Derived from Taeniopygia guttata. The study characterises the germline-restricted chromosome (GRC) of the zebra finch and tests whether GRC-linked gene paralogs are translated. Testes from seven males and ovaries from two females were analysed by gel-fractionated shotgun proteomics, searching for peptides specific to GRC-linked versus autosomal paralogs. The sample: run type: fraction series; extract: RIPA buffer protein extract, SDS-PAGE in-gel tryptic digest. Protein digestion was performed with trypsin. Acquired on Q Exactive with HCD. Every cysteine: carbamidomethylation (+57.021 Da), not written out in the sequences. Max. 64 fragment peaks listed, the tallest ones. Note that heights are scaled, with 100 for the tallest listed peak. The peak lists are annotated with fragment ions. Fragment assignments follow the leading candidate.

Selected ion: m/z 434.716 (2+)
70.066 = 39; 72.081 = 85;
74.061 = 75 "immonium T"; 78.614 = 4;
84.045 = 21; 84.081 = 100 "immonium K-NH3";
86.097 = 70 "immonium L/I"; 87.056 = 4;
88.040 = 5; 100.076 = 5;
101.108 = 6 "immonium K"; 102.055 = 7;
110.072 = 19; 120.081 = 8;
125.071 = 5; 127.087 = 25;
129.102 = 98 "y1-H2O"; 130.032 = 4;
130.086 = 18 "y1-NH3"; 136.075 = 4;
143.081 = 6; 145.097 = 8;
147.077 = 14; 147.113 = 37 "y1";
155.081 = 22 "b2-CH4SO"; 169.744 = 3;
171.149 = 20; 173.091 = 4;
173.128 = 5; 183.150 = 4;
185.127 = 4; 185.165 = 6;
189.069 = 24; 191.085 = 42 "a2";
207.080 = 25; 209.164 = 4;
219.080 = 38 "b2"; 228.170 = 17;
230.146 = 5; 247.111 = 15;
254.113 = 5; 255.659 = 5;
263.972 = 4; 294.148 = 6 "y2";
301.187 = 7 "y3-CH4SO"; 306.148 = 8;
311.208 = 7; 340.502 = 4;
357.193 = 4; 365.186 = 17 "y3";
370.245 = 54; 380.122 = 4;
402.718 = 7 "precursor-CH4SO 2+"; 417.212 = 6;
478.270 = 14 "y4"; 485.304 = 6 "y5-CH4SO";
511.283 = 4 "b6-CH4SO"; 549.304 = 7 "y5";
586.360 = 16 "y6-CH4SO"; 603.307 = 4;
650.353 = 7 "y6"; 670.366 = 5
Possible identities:
1) M(ox)ATALAM(ox)K (0.99)
Matched intensity: 54%
Precursor neutral mass: 867.417 Da
Order not shown by the fragments: M1-A2